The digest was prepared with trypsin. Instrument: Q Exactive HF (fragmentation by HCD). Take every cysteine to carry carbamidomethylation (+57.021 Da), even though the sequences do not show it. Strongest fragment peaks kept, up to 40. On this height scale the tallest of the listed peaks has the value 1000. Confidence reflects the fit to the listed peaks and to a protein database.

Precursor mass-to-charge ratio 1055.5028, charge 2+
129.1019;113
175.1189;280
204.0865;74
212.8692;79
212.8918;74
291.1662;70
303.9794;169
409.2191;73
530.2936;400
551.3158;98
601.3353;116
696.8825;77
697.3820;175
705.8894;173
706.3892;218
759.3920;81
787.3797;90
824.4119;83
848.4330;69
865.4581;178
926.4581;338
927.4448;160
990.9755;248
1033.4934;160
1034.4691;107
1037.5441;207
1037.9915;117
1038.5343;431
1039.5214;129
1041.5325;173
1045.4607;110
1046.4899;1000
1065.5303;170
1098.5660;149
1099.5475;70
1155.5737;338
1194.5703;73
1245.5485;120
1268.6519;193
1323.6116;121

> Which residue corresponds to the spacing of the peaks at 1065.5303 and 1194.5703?
The peaks are 129.0400 apart, matching glutamate (E) with residue mass 129.0426.

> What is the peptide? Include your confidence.
EEMLQREEAENTLQSFR (prob. 99%)

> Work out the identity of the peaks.
mz,ion
1046.4899,precursor-H2O++
926.4581,y15++
175.1189,y1
990.9755,y16++
865.4581,y7
1065.5303,y9
1323.6116,y11
1245.5485,b10
1045.4607,b8
787.3797,b6
1194.5703,y10
409.2191,y3
848.4330,y7-NH3